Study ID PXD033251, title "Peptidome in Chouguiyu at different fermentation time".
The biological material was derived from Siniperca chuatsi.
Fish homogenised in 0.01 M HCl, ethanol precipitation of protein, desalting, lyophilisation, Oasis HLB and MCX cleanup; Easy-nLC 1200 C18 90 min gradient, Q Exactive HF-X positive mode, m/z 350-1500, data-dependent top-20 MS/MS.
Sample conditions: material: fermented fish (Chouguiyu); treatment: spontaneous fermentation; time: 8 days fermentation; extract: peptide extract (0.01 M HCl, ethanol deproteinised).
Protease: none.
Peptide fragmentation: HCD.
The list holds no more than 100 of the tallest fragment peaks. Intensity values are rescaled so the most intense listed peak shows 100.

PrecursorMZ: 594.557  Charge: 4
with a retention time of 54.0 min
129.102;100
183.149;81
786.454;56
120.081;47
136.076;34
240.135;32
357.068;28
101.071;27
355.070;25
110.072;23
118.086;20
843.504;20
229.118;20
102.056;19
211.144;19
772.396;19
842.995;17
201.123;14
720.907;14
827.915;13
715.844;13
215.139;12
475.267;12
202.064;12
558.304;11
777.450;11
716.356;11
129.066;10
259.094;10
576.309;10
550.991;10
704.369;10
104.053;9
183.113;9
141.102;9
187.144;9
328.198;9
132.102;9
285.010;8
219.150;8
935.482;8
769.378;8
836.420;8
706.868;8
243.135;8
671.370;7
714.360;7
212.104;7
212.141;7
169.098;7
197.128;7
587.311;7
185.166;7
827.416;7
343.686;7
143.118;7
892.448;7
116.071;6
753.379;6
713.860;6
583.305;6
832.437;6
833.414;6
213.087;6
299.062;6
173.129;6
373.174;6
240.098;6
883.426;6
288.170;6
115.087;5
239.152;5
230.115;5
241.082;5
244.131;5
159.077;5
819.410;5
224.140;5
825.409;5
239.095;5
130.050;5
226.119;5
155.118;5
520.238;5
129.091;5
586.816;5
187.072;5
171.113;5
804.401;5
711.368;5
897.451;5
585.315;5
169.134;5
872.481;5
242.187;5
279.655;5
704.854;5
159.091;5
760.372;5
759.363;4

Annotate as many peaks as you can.
y1 +V = 118.086; y7 = 897.451; y9 2+ +FK = 586.816; y11 2+ +EE = 715.844; y12 2+ +I = 772.396; y13 2+ +Q = 836.420; b3 +KQA = 328.198; b4 +F = 475.267; b5 +T = 576.309; b6 +Q = 704.369; b7 +Q = 832.437; b18 3+ = 753.379; y2-H2O = 229.118; y13-H2O 2+ = 827.416; y13-NH3 2+ = 827.915; b2-H2O = 239.152; b2-NH3 = 240.135; b2-H2O 2+ = 120.081; b5-H2O = 558.304; b5-H2O 2+ = 279.655; b6-H2O 2+ = 343.686; Q immonium = 101.071; E immonium = 102.056; H immonium = 110.072

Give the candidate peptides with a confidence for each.
KQAFTQQIEEFKRHVEEEV (0.99)

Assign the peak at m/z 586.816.
The peak at m/z 586.816 is the ion y9 2+, which here means the last 9 residues (FKRHVEEEV), charge 2+.

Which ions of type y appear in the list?
y1, y7, y9, y11, y12 and y13.

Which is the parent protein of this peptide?
Fast skeletal muscle myosin heavy chain isoform 2 (G0YU49), residues 1308 to 1326 (not unique: other genes encoding it, 3).

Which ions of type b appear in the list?
b3, b4, b5, b6, b7 and b18.